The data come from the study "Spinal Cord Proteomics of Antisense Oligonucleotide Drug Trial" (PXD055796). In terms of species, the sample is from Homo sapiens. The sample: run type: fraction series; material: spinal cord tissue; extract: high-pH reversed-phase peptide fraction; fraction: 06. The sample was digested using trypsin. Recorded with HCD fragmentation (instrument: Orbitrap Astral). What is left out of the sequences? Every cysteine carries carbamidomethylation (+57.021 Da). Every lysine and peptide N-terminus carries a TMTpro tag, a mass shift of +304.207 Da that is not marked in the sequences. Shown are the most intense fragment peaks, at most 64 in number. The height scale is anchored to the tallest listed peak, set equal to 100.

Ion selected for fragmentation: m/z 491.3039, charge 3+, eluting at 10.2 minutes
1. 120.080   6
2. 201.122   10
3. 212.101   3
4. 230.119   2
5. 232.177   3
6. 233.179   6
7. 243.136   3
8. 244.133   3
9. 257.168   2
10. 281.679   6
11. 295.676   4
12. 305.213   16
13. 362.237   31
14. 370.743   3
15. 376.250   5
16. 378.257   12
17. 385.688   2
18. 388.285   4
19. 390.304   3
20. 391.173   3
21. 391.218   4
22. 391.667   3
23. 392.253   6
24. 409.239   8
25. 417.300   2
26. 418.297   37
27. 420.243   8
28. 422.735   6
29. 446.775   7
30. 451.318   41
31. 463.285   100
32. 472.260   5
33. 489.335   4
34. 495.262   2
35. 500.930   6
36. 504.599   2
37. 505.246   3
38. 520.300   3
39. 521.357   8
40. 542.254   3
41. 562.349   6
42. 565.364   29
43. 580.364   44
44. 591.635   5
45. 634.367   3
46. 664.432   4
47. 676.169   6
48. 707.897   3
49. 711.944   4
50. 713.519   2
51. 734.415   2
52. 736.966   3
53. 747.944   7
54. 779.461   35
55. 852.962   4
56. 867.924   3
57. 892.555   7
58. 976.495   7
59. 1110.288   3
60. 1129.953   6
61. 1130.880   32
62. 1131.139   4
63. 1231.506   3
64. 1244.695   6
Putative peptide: IFVDIEK 99%
PTMs: only the fixed ones
Precursor mass error: -3.0 ppm
Explained intensity: 38%
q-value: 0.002
Source protein: Glycogen phosphorylase, liver form (PYGL, P06737)
Location: 353-359
Organism: Homo sapiens
Neutral mass: 1470.890 Da
Order not shown by the fragments: none
Peak identities: 451.32: y1, 580.36: y2, 418.30: b1, 565.36: b2, 664.43: b3, 779.46: b4, 892.56: b5, 562.35: y2-H2O, 281.68: y2-H2O++, 390.30: a1, 120.08: immonium F, 305.21: whole tag